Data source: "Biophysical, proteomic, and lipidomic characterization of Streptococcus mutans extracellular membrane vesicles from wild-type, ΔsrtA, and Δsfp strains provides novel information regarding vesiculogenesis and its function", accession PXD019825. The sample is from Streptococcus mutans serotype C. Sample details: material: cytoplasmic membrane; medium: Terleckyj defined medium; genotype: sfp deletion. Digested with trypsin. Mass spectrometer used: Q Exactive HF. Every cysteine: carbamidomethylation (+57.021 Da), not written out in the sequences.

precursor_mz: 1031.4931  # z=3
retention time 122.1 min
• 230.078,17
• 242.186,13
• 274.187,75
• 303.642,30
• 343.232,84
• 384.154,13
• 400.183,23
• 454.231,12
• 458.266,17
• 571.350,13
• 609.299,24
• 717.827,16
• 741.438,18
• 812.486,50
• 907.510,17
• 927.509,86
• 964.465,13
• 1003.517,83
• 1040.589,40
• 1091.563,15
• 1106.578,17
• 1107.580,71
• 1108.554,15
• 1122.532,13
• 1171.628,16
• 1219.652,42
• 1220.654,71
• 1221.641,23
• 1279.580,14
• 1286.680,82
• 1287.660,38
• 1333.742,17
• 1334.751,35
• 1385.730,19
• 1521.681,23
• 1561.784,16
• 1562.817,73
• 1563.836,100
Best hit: KLTSSAPIYYYGFKDNDDFVAYDIMR
Est. probability: 0.60
Other contenders: none
Observed mass: 3091.457 Da
Annotation: b2 (242.19), b3 (343.23), b11 (1287.66), y21-H2O(2+) (1279.58), b10-H2O (1106.58), b10-NH3 (1107.58)